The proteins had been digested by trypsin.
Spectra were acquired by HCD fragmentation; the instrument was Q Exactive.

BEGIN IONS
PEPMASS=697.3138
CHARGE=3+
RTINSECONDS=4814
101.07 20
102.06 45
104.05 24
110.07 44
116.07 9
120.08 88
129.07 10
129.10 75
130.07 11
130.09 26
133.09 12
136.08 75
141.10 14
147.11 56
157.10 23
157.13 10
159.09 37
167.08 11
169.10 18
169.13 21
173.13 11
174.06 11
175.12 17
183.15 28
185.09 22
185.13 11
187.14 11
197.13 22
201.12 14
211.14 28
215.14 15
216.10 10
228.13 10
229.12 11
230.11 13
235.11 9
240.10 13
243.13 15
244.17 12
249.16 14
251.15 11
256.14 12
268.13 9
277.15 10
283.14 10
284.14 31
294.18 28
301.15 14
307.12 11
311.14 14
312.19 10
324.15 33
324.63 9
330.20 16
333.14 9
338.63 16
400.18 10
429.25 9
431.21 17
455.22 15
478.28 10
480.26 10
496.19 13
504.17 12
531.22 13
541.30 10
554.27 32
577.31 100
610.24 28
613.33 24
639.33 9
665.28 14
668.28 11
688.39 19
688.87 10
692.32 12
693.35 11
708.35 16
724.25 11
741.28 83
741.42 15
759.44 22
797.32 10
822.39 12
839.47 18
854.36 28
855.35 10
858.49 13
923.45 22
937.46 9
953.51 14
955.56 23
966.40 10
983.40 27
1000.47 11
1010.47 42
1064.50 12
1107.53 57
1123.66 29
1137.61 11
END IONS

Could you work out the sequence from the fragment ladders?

Neutral precursor mass: 2088.920 Da, from m/z 697.3138 at charge 3+.

In the y series, reading runs from the C-terminus and begins at water plus a proton (19.018):
y1 147.11: +128.09 = K
y2 294.18: +147.07 = F
y3 480.26: +186.08 = W
y4 577.31: +97.05 = P
y5 708.35: +131.04 = M
y6 822.39: +114.04 = N
y7 923.45: +101.06 = T
y8 1010.47: +87.02 = S
y9 1107.53: +97.06 = P
Beyond the last y ion, up to the whole peptide (MH+): 982.40 = a gap of unknown composition

b ions: N-terminus first, starting mass one proton (1.007):
b2 324.15: +323.14 = possibly H + W
b4 496.19: +172.04 = possibly D + G
b5 610.24: +114.05 = N
b6 741.28: +131.04 = M
b7 854.36: +113.08 = L/I
b8 983.40: +129.04 = E

The steps fix <323.14><172.04>NMLEPSTNMPWFK, where a mass stands for residues that they leave open. Each L may be isoleucine.

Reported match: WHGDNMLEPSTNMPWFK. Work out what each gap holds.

323.14: WH, 323.138 by calculation
172.04: GD, 172.048 by calculation
Calculated mass 2088.919 Da; observed 2088.920 Da.

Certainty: 0.99
Fragment ions:
147.11,y1
294.18,y2
480.26,y3
577.31,y4
708.35,y5
822.39,y6
923.45,y7
1010.47,y8
1107.53,y9
554.27,y9^2+
324.15,b2
496.19,b4
610.24,b5
741.28,b6
854.36,b7
983.40,b8
129.10,y1-18
130.09,y1-17
277.15,y2-17
724.25,b6-17
797.32,b14-17^2+
157.10,internal-PS-28
167.08,internal-PS-18
185.09,internal-PS
215.14,internal-LE-28
216.10,internal-TN
243.13,internal-LE
256.14,internal-PW-28
284.14,internal-PW
400.18,internal-PSTN
431.21,internal-PWF
531.22,internal-PSTNM
102.06,E immonium
104.05,M immonium
110.07,H immonium
120.08,F immonium
159.09,W immonium